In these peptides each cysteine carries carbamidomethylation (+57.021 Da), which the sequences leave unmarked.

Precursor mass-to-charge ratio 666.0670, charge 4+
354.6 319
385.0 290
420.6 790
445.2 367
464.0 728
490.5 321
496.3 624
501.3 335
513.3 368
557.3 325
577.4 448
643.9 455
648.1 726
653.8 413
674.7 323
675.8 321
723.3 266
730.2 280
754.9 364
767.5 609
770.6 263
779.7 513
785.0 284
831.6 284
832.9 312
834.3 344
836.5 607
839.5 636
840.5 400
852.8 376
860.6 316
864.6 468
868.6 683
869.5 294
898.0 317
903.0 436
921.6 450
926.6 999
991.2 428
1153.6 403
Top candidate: AAS(ph)DADPLLGLEM(ox)GAGVASPLEQAGPK [strong, 90%]
Mass error: -0.6 ppm
Share of listed intensity explained: 36%
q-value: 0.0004
Observed mass: 2660.239 Da
Order not fixed by the main ion series: A1-A5, D6-L9, G10-L11, E12-A15, G16-V17, P20-K27
Peak labels:
b5: 496.3
b6-98: 513.3
b8-98: 723.3
b15(2+): 754.9
y16-18(2+): 770.6
y16(2+): 779.7
b17(2+): 832.9
y8: 839.5
y8 M+1: 840.5
y18(2+): 864.6
b18(2+): 868.6
y9: 926.6
y12: 1153.6

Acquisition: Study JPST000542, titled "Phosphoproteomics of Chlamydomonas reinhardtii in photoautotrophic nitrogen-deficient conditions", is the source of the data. Experimental condition: organism: Chlamydomonas reinhardtii; material: cells; medium: photoautotrophic, nitrogen-deficient, air with 5% CO2. Enzymatic digestion was performed using trypsin. The spectra were recorded on LTQ Orbitrap. Fragments were measured at unit resolution, so match them within 0.5 m/z.